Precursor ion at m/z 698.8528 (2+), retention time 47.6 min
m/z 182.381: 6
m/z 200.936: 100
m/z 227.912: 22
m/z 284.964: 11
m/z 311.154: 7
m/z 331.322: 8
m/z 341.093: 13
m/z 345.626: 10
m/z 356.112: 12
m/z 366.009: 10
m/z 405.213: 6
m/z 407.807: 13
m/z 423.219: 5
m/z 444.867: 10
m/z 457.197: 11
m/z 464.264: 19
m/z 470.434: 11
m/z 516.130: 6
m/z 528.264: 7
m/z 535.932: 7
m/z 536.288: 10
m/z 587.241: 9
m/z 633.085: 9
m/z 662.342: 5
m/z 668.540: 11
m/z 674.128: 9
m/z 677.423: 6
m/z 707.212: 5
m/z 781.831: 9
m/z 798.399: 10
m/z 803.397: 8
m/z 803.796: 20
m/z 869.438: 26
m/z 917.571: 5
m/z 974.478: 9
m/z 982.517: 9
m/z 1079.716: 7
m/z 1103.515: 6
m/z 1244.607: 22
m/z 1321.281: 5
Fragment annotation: {"y3+ +EFK": 423.219, "y6+ +DFL": 798.399, "y7+ +A": 869.438, "y8+ +I": 982.517, "b5+": 528.264, "b9+": 974.478, "b10+ +E": 1103.515, "y3-H2O+": 405.213}
Peptide matches:
- VAN[Deamidated]EIADFLEFK, 75%
- something else, 25%

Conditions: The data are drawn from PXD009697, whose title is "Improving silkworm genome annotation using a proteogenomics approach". Material from Bombyx mori was analysed. The peptides come from proteins digested with trypsin. Instrument = LTQ Orbitrap.